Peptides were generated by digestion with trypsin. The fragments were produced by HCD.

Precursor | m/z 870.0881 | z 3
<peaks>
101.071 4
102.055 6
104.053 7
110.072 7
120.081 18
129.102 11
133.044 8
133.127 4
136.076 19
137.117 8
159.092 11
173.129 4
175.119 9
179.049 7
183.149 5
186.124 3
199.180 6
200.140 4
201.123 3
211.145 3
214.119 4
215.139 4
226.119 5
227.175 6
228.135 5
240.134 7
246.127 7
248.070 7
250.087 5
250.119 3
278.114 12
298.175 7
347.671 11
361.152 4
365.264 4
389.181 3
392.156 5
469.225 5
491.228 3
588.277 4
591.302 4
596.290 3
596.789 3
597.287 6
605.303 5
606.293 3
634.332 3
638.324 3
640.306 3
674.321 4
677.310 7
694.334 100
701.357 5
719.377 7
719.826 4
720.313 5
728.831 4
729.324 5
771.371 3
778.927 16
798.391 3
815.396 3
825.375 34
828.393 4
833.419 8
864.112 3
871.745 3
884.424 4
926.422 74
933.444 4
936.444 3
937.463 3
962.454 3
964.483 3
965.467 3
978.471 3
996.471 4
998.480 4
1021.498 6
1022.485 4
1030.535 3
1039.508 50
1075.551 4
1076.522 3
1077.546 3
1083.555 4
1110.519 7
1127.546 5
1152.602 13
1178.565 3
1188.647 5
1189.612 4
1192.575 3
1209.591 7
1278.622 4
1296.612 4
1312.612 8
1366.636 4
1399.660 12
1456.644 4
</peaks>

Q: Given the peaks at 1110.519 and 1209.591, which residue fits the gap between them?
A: The distance between the peaks is 99.072, which fits the residue mass of valine (V), 99.068.

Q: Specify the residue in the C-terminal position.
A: Arginine, symbol R.

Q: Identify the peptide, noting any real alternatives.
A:
  EKNSFLNYNVSC[+57.0215]ILTMPQYMR | 99%

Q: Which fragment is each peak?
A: y5 at 694.334; y7 at 926.422; y8 at 1039.508; y6 at 825.375; Y immonium at 136.076; F immonium at 120.081; y9 at 1152.602; int NY at 278.114; y11 at 1399.660; y5++ at 347.671; y1 at 175.119; y10 at 1312.612; C(cam) immonium at 133.044; b7 at 833.419; y5-NH3 at 677.310; int SC[+57.0215] at 248.070; b2-H2O at 240.134; b9 at 1110.519; M immonium at 104.053; b10 at 1209.591; b6 at 719.377; y8-H2O at 1021.498; int IL-CO at 199.180; y4 at 597.287; int IL at 227.175; a1 at 102.055; b6-H2O at 701.357; int PQ at 226.119; y3 at 469.225; int LN at 228.135; b12-NH3++ at 720.313; b10++ at 605.303; int NYN at 392.156; y8-NH3 at 1022.485; b12-H2O++ at 719.826; int LT at 215.139; int NV at 214.119; int SC[+57.0215]I at 361.152; b11 at 1296.612; Q immonium at 101.071; b11-H2O at 1278.622; b12 at 1456.644; b5-H2O at 588.277; b8 at 996.471; b12++ at 728.831; int LN-CO at 200.140; int PQY at 389.181; b10-NH3 at 1192.575; b7-H2O at 815.396; int NY-CO at 250.119; int NYNV at 491.228; b10-NH3++ at 596.789; b5 at 606.293; b8-H2O at 978.471; b10-H2O++ at 596.290; b11-NH3++ at 640.306; y15-H2O++ at 936.444; int NV-CO at 186.124

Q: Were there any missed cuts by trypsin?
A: Cleavage did not occur after K2; the total is 1.